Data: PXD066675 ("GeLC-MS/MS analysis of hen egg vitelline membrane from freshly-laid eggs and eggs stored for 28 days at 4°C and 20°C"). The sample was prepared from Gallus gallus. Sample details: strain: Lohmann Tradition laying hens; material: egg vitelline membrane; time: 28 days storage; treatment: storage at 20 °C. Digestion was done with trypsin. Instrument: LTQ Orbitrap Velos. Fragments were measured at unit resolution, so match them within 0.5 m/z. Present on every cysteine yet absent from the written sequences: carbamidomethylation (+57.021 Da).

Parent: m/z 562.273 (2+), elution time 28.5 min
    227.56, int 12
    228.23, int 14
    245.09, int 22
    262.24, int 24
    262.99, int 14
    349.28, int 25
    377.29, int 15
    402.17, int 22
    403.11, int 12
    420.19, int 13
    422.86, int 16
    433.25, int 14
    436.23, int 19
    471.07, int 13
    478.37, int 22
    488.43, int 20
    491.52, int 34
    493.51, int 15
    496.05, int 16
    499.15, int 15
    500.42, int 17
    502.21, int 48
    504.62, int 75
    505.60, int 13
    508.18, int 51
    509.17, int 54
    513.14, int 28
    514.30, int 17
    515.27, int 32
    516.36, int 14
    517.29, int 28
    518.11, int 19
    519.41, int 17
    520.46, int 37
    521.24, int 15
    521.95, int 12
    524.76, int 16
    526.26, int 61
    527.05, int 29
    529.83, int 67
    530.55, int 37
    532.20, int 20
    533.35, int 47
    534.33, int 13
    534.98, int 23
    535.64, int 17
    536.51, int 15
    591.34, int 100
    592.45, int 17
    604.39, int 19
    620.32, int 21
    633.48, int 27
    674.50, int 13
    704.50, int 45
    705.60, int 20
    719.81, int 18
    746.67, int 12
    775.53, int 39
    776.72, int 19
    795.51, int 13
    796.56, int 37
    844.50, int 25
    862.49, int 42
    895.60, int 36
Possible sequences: {"FNSALSAEER": 0.99}
Mods: none | Formula: C47H74N14O18 | Explained intensity: 28% | Bonds covered: 6 of 9 | Protein's organism: Gallus gallus | Order not shown by the fragments: F1-N2, E8-R10
Fragment matches: b2 at 262.24, b3 at 349.28, b4 at 420.19, y3 at 433.25, b5 at 533.35, b5 isotope at 534.33, y5 at 591.34, y5 isotope at 592.45, b6 at 620.32, y6 at 704.50, y6 isotope at 705.60, y7 at 775.53, y7 isotope at 776.72, y8-H2O at 844.50, y8 at 862.49